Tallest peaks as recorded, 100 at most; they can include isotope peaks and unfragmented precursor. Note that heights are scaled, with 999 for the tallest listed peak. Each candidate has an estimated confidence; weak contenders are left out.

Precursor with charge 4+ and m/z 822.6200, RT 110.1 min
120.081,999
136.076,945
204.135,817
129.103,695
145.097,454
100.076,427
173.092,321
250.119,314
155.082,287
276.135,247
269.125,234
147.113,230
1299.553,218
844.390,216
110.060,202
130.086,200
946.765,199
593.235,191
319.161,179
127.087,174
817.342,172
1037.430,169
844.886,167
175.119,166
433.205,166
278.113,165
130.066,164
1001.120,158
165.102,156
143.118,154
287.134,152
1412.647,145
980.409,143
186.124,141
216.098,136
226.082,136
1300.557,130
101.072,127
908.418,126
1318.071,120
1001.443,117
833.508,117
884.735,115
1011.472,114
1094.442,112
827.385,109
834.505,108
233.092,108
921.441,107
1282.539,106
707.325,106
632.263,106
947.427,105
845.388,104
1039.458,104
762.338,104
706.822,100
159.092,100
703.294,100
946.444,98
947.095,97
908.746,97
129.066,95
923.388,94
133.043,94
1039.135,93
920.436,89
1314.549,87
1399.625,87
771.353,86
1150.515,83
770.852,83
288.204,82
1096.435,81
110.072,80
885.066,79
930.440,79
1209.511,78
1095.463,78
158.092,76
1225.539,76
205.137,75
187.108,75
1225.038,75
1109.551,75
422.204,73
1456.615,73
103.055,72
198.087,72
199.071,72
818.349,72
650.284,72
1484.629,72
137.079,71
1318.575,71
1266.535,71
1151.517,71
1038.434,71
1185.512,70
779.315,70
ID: ATNYNAGDRSTDYGIFQINSRYWC[+57.0215]NDGK isolated at M+1
Confidence: strong, 85%
Not ruled out: something unlisted [very weak, 15%]
PTMs: carbamidomethylation on C24; Calculated mass: 3285.4534 Da; Share of listed intensity explained: 63%; Cleavages seen: 17 of 27; Protein: Lysozyme C (LYZ, P61626); Residues: 60-87; Species: Homo sapiens
Labelled peaks: 101.072 -> immonium Q, 120.081 -> immonium F, 129.066 -> int(AG), 129.103 -> y1-H2O, 130.086 -> y1-NH3, 133.043 -> immonium C(cam), 136.076 -> immonium Y, 137.079 -> immonium Y isotope, 145.097 -> a2, 147.113 -> y1, 155.082 -> b2-H2O, 159.092 -> immonium W, 173.092 -> b2, 186.124 -> y2-H2O, 187.108 -> y2-NH3, 198.087 -> int(TN-H2O), 204.135 -> y2, 205.137 -> y2 isotope, 216.098 -> int(TN), 250.119 -> int(NY-CO), 269.125 -> b3-H2O, 276.135 -> int(FQ), 278.113 -> int(NY), 287.134 -> b3, 319.161 -> y3, 433.205 -> y4, 593.235 -> y5, 650.284 -> y10^2+, 706.822 -> y11^2+, 707.325 -> y11^2+ isotope, 762.338 -> y12-NH3^2+, 770.852 -> y12^2+, 771.353 -> y12^2+ isotope, 779.315 -> y6, 827.385 -> y20^3+, 844.390 -> y13^2+, 844.886 -> y13^2+ isotope, 845.388 -> y13^2+ 2nd isotope, 884.735 -> y22^3+, 885.066 -> y22^3+ isotope, 908.418 -> y23^3+, 908.746 -> y23^3+ isotope, 920.436 -> y15-H2O^2+, 1185.512 -> y9, 1266.535 -> b12, 1282.539 -> y10-NH3, 1299.553 -> y10, 1300.557 -> y10 isotope, 1412.647 -> y11

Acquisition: Source species: Homo sapiens. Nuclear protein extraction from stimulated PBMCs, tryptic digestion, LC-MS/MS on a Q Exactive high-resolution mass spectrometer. Sample conditions: material: peripheral blood mononuclear cells; treatment: inflammatory stimulation; extract: nuclear proteins; method: Q Exactive LC-MS/MS. Digestion protease: trypsin. Which fragmentation method? HCD.